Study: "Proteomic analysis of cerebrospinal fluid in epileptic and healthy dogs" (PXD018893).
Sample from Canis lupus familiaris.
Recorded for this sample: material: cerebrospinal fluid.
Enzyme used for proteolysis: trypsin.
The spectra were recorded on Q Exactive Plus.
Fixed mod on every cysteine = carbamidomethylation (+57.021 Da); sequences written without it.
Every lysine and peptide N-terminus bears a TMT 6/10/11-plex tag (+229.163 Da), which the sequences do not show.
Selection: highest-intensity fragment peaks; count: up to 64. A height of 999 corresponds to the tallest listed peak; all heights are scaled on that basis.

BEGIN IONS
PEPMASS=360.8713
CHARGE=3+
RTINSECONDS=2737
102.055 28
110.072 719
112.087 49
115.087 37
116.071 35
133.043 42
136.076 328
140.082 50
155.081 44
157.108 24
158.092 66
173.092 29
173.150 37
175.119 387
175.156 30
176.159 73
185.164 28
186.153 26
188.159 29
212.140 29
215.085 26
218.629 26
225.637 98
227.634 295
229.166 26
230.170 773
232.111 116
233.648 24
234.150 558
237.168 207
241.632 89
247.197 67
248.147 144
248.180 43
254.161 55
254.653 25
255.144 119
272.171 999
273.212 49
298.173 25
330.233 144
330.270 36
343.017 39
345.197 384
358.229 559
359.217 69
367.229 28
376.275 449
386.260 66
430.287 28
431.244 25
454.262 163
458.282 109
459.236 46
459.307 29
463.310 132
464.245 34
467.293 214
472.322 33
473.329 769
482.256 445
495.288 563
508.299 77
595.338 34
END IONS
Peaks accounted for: y1+ +R at 175.119, y2+ +P at 272.171, b1+ +D at 345.197, b2+ +H at 482.256, b2++ at 241.632, b3+ +I at 595.338, b3++ at 298.173, y1-H2O+ at 157.108, y1-NH3+ at 158.092, y2-H2O+ at 254.161, y2-NH3+ at 255.144, b2-H2O+ at 464.245, a2+ at 454.262, immonium H at 110.072, immonium R-NH3 at 112.087, whole tag at 230.170
Proposed sequence: DHIVDPR, 80%; alternatively something else, 20%
Measured neutral mass: 1079.592 Da